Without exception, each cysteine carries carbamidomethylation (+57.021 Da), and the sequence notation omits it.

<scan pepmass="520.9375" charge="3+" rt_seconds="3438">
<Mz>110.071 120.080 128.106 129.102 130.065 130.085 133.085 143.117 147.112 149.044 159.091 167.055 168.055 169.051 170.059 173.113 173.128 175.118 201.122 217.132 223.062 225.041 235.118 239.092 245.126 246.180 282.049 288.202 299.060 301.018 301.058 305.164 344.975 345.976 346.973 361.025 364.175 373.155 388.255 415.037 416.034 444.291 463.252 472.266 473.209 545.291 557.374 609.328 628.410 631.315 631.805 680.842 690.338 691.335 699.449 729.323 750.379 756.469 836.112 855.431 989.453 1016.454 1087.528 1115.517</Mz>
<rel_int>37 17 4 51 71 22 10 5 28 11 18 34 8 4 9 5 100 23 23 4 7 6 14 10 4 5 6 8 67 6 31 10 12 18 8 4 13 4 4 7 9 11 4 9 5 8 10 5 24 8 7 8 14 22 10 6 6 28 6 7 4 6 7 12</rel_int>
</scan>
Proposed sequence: SIVGDDRADIMAAVK (strong)
PTMs: none
Theoretical neutral mass: 1559.7977 Da
Precursor mass error: -4.5 ppm
Matched intensity: 27%
Bond coverage: 6 of 14
Protein: CinA-like protein (cinA, A0A0K2GDC1)
Observed mass: 1559.791 Da
Fragment assignments:
173.128 → a2
129.102 → y1-18
147.112 → y1
201.122 → b2
130.085 → y1-17
680.842 → y13^2
631.315 → y12^2
545.291 → y10^2
246.180 → y2
388.255 → y4

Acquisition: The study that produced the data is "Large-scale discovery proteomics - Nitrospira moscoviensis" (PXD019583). organism=Nitrospira moscoviensis. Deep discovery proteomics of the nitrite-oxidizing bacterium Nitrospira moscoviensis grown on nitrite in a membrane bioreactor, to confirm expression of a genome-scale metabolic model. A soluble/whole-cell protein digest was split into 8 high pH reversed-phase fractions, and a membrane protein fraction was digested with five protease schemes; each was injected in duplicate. Cleavage enzyme: trypsin. These spectra were measured on Q Exactive.